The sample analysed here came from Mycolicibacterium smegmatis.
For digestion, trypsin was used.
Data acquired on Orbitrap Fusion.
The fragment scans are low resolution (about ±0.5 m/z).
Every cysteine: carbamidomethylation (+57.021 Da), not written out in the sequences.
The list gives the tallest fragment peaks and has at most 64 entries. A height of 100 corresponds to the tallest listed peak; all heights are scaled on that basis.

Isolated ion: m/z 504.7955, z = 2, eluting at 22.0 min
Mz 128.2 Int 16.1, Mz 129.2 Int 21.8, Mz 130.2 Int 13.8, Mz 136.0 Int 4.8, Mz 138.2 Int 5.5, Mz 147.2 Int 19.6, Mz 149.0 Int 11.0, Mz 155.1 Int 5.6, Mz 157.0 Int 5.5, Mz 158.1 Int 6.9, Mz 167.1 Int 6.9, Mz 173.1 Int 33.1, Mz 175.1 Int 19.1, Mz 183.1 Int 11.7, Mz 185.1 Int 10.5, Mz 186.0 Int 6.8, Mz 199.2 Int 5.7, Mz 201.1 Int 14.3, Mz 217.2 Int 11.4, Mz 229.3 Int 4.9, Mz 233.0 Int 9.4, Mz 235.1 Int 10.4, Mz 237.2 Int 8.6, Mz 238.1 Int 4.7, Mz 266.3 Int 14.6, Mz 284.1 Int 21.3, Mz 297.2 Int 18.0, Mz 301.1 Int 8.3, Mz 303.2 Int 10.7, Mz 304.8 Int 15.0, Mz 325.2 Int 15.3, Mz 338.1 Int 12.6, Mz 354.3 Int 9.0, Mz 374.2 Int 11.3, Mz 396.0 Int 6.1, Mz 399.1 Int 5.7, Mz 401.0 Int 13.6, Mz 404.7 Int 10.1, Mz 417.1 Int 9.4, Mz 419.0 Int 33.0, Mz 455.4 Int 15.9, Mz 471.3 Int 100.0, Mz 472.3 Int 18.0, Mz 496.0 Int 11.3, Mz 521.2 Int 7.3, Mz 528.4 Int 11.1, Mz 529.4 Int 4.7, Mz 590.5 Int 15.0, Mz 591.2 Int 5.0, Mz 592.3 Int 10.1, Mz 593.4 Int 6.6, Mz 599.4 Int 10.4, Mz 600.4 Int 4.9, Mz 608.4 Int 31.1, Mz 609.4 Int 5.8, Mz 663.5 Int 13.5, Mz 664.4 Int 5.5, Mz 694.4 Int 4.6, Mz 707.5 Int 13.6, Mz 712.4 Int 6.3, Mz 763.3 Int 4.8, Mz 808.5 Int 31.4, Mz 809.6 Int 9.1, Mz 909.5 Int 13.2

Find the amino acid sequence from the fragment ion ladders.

The precursor, m/z 504.7955 with charge state 2+, has neutral mass 1007.576 Da.

Beginning at water plus a proton (19.018), read the y ions from the C-terminus:
y1 147.2: +128.2 = K/Q
y(n) 374.2: +227.0 = a gap that fits A + R, or K/Q + V, or L/I + N (order open)
y(n) 471.3: +97.1 = P
y(n) 608.4: +137.1 = H
y(n) 707.5: +99.1 = V
y(n) 808.5: +101.0 = T
y(n) 909.5: +101.0 = T
From the last y ion up to MH+: 99.1 = V

From these steps alone: VTTVHP[227.0 Da](K/Q).

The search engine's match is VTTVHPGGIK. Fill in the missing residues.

Gap 227.0 -> GGI (227.127)
Its calculated mass is 1007.576 Da, and the precursor gives 1007.576.

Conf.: 99%
Peaks accounted for: {"147.2": "y(1)", "374.2": "y(4)", "471.3": "y(5)", "608.4": "y(6)", "304.8": "y(6)²⁺", "707.5": "y(7)", "354.3": "y(7)²⁺", "808.5": "y(8)", "909.5": "y(9)", "455.4": "y(9)²⁺", "201.1": "b(2)", "183.1": "b(2)-H2O", "284.1": "b(3)-H2O", "173.1": "a(2)", "496.0": "precursor-H2O²⁺", "472.3": "y(5) M+1", "609.4": "y(6) M+1", "809.6": "y(8) M+1"}